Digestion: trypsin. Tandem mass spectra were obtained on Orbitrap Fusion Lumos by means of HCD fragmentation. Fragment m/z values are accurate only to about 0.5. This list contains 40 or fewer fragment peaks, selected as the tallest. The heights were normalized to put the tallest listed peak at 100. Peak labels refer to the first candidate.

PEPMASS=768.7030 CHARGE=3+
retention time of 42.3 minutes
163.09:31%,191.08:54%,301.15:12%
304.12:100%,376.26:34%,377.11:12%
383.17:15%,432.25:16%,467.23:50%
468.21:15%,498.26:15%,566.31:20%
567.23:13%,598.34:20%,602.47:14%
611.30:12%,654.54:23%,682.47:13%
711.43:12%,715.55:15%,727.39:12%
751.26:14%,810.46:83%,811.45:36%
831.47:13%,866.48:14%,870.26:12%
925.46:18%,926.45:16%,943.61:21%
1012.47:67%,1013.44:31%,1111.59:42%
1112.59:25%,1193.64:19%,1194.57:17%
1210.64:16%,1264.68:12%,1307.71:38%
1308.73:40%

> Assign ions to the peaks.
y3 (383.17) | y5 (598.34) | y7 (810.46) | y8 (925.46) | y9 (1012.47) | y10 (1111.59) | y11 (1210.64) | y12 (1307.71) | y12^2 (654.54) | y13^2 (711.43) | y16^2 (870.26) | b1 (191.08) | b2 (304.12) | b3 (467.23) | b4 (566.31) | b10 (1193.64) | a1 (163.09) | b3 isotope (468.21) | y7 isotope (811.45) | y9 isotope (1013.44) | y10 isotope (1112.59) | b10 isotope (1194.57)

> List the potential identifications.
[Carbamyl]-FLYVMGENPVVSDPDTNHVK
P(correct): 0.90
Other contenders: none

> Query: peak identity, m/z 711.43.
The signal at m/z 711.43 is annotated y13^2: the last 13 residues (NPVVSDPDTNHVK), charge 2+.

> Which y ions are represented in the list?
y3, y5, y7, y8, y9, y10, y11, y12, y13 and y16.

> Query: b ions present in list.
b1, b2, b3, b4 and b10.

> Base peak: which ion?
The peak at m/z 304.12 comes from b2, that is, the first 2 residues (FL), charge 1+.